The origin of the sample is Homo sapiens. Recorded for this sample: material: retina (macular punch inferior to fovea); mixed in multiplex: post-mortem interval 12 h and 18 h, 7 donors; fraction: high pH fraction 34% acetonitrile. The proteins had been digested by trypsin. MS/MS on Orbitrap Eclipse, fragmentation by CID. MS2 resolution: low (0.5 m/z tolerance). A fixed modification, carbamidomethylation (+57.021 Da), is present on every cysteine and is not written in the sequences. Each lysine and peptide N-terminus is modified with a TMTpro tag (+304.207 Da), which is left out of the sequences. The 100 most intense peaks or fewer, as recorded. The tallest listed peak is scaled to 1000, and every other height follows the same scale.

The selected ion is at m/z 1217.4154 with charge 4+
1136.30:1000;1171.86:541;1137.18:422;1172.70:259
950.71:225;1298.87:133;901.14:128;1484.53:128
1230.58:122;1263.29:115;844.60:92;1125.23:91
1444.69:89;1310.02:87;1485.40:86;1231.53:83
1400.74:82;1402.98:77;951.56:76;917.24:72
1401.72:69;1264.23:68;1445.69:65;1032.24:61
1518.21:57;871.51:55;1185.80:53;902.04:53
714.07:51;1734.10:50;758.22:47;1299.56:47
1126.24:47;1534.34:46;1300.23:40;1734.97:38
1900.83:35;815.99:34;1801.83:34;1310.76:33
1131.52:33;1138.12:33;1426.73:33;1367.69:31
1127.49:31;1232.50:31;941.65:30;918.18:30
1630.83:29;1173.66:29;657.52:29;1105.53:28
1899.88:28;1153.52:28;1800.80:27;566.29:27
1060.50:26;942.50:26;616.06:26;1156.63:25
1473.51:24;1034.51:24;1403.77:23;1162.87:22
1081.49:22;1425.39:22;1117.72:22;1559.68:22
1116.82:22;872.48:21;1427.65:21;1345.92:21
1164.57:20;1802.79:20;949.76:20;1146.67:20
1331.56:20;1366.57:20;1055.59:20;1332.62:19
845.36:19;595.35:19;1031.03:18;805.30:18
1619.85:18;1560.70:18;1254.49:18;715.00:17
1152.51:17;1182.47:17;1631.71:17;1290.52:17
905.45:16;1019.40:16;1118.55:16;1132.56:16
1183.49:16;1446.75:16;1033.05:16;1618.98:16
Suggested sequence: AIAANEADAVTLDAGLVYDAYLAPNNLKPVVAEFYGSK - 99%
Modified residues: only the fixed ones; Chemical formula: C204[13C]21H352N46[15N]6O66; Calculated mass: 4865.6313 Da; Backbone bonds with an ion: 16 of 37; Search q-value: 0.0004; Taxon: Homo sapiens; Stretches of unproven order: A1-D8, T11-L12, D19-A20, Y21-L22, P24-K28, P29-V31, E33-K38
Interpreted peaks: b15^2+ 844.60 | b16^2+ 901.14 | b17^2+ 950.71 | y6 1034.51 | b8 1060.50 | y7 1105.53 | b20^2+ 1125.23 | b9 1131.52 | b9 iso1 1132.56 | y15^2+ 1136.30 | y16^2+ 1171.86 | b10 1230.58 | b10 iso1 1231.53 | b22^2+ 1263.29 | b23^2+ 1298.87 | y18^2+ 1310.02 | y10 1400.74 | y10 iso1 1401.72 | y20^2+ 1402.98 | b12-H2O 1426.73 | b12 1444.69 | b12 iso1 1445.69 | y21^2+ 1484.53 | b13 1559.68 | b13 iso1 1560.70 | b14 1630.83 | b14 iso1 1631.71 | b28^2+ 1734.10 | b16 1800.80 | b16 iso1 1801.83 | b17 1899.88 | b17 iso1 1900.83